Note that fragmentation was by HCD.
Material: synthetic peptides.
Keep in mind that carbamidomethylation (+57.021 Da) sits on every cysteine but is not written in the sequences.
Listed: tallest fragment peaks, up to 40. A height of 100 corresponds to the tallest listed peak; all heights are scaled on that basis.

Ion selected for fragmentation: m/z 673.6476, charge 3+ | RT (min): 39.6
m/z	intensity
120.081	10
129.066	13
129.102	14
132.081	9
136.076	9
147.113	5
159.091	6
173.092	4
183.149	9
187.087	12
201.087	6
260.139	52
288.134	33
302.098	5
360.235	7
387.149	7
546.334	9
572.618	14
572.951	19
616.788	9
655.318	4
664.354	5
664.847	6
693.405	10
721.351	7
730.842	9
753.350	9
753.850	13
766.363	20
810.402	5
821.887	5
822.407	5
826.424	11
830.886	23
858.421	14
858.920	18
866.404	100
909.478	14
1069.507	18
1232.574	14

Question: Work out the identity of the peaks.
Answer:
120.081	Imm-F
129.102	y1-18
136.076	Imm-Y
147.113	y1
159.091	Imm-W
173.092	internal-AE-28
201.087	internal-AE
260.139	a2
288.134	b2
360.235	y3
387.149	internal-AEAD
546.334	y5
616.788	y10(2+)
693.405	y6
730.842	y12(2+)
766.363	y13(2+)
821.887	y14-18(2+)
830.886	y14(2+)
866.404	y15(2+)
909.478	y8
1069.507	y9
1232.574	y10

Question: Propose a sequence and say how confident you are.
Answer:
* TWAEADLYCSEFSVGRK - 0.99

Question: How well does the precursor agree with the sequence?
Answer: The m/z calculates to 673.6474, so the error is +0.3 ppm.

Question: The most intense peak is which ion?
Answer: m/z 866.404 is identified as y15(2+), representing the last 15 residues (AEADLYCSEFSVGRK), charge 2+.